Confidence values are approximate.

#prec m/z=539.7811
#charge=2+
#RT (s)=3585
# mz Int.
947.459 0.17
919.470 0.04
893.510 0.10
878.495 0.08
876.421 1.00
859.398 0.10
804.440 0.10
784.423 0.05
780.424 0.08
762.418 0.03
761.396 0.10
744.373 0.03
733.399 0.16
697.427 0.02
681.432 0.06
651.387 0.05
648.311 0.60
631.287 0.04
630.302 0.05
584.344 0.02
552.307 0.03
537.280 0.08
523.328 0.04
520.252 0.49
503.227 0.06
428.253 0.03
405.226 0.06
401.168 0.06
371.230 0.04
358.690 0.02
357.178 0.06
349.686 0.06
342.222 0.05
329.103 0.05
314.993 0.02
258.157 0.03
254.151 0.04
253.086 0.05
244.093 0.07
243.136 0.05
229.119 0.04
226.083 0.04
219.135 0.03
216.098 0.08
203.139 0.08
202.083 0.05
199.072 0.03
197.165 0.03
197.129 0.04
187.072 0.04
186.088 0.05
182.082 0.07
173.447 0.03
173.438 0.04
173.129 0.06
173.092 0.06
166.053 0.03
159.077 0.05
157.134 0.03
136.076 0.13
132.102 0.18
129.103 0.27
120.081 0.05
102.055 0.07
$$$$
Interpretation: RTFDQLDAI (prob. 99%)
Calculated monoisotopic mass: 1077.5455 Da
Cleavages seen: 7 of 8
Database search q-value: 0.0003
Source protein: Caspase-9 (CASP9, P55211)
Protein positions: 324-332
Observed mass: 1077.548 Da
Order not shown by the fragments: R1-T2
Peak identities:
y1	132.10
y2	203.14
b2	258.16
b3	405.23
b4	520.25
b5	648.31
b6	761.40
b7	876.42
b8	947.46
b4-NH3	503.23
b5-H2O	630.30
b5-NH3	631.29
b6-NH3	744.37
b7-NH3	859.40
a6	733.40
a8	919.47
int DA-CO	159.08
int DA	187.07
int DQ-CO	216.10
int LD	229.12
int DQ	244.09
int DQL	357.18
imm. F	120.08

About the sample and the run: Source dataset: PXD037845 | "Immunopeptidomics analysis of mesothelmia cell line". Sampled organism(s): Homo sapiens. The peptides were analyzed without enzymatic digestion. Mass spectrometer used: Orbitrap Fusion.